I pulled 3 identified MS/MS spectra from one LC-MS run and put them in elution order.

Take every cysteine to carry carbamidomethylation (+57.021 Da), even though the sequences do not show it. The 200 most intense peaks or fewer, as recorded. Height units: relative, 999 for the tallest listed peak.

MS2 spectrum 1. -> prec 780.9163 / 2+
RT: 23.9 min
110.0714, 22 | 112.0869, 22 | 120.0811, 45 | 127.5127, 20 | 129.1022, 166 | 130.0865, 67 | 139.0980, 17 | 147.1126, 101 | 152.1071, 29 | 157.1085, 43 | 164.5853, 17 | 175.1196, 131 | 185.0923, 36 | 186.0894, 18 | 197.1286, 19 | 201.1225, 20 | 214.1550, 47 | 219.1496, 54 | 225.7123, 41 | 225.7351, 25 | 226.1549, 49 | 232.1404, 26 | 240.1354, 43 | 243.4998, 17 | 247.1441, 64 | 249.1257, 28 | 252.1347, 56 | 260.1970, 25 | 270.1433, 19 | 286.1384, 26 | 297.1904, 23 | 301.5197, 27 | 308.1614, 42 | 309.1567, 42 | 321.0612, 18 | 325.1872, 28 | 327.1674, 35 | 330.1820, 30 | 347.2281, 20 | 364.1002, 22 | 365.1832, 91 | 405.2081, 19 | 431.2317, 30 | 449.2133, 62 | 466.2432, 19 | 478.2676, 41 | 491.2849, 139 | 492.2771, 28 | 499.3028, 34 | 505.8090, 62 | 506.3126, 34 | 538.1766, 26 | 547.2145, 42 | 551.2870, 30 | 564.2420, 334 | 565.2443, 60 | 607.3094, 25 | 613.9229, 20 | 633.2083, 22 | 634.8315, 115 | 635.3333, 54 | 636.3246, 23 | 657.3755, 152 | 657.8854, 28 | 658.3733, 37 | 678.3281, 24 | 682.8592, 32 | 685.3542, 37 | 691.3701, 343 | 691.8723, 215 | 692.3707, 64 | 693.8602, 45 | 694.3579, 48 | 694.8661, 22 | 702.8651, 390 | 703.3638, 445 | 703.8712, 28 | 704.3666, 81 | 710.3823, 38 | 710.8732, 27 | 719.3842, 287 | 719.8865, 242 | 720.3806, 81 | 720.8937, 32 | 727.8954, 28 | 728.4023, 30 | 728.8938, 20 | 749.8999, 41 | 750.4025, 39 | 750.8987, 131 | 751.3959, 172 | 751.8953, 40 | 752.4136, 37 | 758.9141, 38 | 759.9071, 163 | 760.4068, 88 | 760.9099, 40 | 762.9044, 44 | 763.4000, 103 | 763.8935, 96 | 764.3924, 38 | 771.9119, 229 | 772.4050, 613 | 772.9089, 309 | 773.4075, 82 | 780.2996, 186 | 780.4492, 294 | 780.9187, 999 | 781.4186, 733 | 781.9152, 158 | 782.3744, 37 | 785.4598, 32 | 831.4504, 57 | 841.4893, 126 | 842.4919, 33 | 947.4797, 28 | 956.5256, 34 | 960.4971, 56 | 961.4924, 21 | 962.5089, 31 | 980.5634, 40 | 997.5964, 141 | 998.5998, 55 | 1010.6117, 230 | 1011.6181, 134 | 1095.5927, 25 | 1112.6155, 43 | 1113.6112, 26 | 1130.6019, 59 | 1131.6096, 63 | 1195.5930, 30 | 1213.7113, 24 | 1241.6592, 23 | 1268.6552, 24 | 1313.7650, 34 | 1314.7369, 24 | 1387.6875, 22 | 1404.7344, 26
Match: RYEDRPGVVGTVGR [0.99]
Precursor error: +0.8 ppm
Share of listed intensity explained: 46%
Fragment matches:
112.0869  R-NH3 immonium
157.1085  y1-H2O+
175.1196  y1+
232.1404  y2+
449.2133  b3+
499.3028  y10++
547.2145  b4-NH3+
564.2420  b4+
565.2443  b4+ iso1
693.8602  b13++
694.3579  y13-NH3++
694.8661  y13-NH3++ iso1
702.8651  y13++
703.3638  y13++ iso1
703.8712  y13++ iso2
771.9119  prec-H2O++
772.4050  prec-NH3++
772.9089  prec-NH3++ iso1
773.4075  prec-NH3++ iso2
780.9187  prec++
781.4186  prec++ iso1
781.9152  prec++ iso2
841.4893  y9+
842.4919  y9+ iso1
980.5634  y10-NH3+
997.5964  y10+
998.5998  y10+ iso1
1095.5927  y11-NH3+
1112.6155  y11+
1113.6112  y11+ iso1
1241.6592  y12+
1387.6875  y13-NH3+
1404.7344  y13+

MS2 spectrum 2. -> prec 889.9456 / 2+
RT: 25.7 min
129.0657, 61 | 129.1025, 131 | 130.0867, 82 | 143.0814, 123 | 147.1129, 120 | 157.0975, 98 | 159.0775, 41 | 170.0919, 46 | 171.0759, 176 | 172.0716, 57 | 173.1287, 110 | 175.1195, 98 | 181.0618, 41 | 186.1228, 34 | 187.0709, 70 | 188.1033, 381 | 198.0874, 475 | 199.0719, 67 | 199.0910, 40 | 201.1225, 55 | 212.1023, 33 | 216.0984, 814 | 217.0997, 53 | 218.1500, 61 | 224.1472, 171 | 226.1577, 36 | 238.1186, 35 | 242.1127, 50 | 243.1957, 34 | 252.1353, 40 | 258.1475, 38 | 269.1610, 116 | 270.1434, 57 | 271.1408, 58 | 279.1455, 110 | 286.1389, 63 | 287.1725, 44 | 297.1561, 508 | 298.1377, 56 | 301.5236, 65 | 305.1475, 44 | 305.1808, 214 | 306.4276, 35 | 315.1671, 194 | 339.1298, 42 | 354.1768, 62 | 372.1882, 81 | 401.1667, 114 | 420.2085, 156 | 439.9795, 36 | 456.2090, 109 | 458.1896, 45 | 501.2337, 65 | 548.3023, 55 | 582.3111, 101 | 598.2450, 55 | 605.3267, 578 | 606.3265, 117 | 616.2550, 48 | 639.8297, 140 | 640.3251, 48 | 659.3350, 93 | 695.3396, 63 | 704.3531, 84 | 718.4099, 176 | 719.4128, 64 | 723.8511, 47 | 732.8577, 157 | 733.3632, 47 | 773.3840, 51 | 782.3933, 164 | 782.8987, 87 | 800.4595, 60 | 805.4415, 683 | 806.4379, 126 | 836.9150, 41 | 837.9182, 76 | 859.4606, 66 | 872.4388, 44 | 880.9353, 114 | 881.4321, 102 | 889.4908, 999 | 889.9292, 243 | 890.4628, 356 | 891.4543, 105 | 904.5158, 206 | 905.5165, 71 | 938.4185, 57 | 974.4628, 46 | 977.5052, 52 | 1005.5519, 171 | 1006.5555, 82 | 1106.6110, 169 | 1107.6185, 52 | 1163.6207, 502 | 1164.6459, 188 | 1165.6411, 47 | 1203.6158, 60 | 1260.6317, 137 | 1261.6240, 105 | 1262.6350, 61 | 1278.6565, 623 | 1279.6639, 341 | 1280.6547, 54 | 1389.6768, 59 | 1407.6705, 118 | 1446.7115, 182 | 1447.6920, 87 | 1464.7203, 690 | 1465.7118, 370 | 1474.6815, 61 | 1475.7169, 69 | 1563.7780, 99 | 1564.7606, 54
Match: NTSGEN[Deamidated]GTTVVIGKDSAK [0.90]
Precursor error: +4.1 ppm
Share of listed intensity explained: 29%
Source protein: DsbA family protein (OGH68_09010, A0ABY6I3Q1)
Fragment matches:
129.1025  y1-H2O+
130.0867  y1-NH3+
147.1129  y1+
188.1033  a2+
198.0874  b2-H2O+
199.0719  b2-NH3+
199.0910  b2-H2O+ iso1
201.1225  y2-NH3+
216.0984  b2+
217.0997  b2+ iso1
218.1500  y2+
287.1725  y3-H2O+
305.1808  y3+
420.2085  y4+
548.3023  y5+
605.3267  y6+
606.3265  y6+ iso1
718.4099  y7+
719.4128  y7+ iso1
773.3840  y16-H2O++
782.3933  y16++
782.8987  y16++ iso1
800.4595  y8-NH3+
880.9353  prec-H2O++
881.4321  prec-H2O++ iso1
1446.7115  a15+
1474.6815  b15+
1563.7780  y16+

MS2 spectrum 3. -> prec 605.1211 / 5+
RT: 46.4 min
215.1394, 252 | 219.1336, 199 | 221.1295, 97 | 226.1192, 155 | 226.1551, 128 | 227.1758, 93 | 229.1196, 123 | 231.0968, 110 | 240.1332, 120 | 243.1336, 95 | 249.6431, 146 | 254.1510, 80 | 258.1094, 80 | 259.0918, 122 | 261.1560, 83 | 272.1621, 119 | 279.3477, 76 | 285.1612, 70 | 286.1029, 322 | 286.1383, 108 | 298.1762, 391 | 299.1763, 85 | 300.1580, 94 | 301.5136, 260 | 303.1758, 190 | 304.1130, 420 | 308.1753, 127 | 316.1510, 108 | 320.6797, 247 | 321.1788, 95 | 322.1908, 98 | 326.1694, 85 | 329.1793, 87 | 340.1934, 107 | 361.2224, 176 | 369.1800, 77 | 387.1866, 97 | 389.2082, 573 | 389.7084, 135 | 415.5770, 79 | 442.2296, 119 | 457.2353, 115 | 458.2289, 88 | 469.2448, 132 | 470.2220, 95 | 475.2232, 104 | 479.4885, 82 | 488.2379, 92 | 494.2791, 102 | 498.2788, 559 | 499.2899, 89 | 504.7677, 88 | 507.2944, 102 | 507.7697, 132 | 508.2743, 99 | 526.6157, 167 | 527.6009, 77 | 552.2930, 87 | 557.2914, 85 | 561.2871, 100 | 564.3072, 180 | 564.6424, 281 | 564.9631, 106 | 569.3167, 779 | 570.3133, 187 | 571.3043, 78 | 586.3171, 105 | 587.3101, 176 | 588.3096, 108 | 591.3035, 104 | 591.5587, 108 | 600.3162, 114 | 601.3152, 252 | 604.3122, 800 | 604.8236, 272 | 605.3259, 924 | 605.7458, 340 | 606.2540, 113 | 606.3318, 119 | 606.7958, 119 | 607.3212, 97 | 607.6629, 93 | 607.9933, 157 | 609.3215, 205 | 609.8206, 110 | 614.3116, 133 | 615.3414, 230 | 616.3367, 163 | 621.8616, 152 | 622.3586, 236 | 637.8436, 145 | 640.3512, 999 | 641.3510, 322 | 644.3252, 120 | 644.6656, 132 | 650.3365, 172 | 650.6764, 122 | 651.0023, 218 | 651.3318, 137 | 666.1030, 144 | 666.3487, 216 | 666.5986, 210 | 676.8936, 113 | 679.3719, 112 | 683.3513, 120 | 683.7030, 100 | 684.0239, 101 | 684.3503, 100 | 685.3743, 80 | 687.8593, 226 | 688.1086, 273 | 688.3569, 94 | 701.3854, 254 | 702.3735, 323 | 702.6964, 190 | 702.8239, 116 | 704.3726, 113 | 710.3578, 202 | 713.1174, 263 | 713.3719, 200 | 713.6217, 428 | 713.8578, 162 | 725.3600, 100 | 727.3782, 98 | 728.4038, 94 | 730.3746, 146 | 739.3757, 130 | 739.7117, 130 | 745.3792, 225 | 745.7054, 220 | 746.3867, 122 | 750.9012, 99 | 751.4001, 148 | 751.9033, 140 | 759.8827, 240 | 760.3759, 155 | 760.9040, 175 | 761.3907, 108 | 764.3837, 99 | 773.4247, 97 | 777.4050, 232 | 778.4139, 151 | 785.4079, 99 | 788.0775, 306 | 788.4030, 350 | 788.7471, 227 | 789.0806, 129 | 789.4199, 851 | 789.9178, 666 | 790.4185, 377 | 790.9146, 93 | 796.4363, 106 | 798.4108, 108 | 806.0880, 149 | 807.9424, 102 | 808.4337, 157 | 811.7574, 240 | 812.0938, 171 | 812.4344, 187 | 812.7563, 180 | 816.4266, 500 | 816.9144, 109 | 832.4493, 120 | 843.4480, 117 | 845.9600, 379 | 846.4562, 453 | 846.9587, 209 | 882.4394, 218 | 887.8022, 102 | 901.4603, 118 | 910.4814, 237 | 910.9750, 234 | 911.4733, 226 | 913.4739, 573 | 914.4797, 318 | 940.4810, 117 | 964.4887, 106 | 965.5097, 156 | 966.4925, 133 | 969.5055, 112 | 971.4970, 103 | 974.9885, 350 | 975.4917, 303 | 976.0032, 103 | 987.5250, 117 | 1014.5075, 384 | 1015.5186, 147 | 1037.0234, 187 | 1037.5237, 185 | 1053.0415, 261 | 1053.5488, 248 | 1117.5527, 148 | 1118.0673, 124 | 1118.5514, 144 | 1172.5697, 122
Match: GLTSDIAKEGVEELGYDRVPLHAAHSVR with an M+2 precursor [0.99]
Share of listed intensity explained: 44%
Fragment matches:
215.1394  int LT
229.1196  int DI
231.0968  int EE-CO
243.1336  int EL
249.6431  y4++
254.1510  b3-H2O+
259.0918  int EE
272.1621  b3+
285.1612  y5++
286.1029  int TSD-H2O
286.1383  int EGV
304.1130  int TSD
316.1510  int SDI
320.6797  y6++
321.1788  y6++ iso1
329.1793  int AKE
361.2224  y3+
387.1866  int SDIA
389.2082  y7++
389.7084  y7++ iso1
494.2791  y9++
498.2788  y4+
526.6157  y14+++
552.2930  y5-NH3+
564.3072  y15+++
564.6424  y15+++ iso1
569.3167  y5+
587.3101  b6+
588.3096  b6+ iso1
601.3152  prec-NH3^5
607.3212  y16+++
621.8616  y11++
622.3586  y11++ iso1
640.3512  y6+
641.3510  y6+ iso1
650.3365  y17+++
650.6764  y17+++ iso1
679.3719  y12++
683.3513  y18+++
702.3735  y19+++
713.3719  b14-NH3++
745.3792  y20+++
760.9040  y13++
777.4050  y7+
778.4139  y7+ iso1
788.0775  y21+++
789.4199  y14++
789.9178  y14++ iso1
790.4185  y14++ iso2
790.9146  y14++ iso3
811.7574  y22+++
812.0938  y22+++ iso1
812.4344  y22+++ iso2
845.9600  y15++
846.4562  y15++ iso1
846.9587  y15++ iso2
887.8022  y24+++
901.4603  y16-H2O++
910.4814  y16++
910.9750  y16++ iso1
911.4733  y16++ iso2
966.4925  y17-NH3++
974.9885  y17++
975.4917  y17++ iso1
1053.0415  y19++
1053.5488  y19++ iso1
1117.5527  y20++

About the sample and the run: Derived from Streptomyces peucetius subsp. caesius. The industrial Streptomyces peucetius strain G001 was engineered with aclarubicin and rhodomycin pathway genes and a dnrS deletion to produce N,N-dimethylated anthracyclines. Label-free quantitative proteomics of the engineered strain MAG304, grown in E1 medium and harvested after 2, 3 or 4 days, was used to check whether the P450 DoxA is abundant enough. Digestion was done with trypsin. Acquisition details: instrument Q Exactive HF, fragmentation HCD.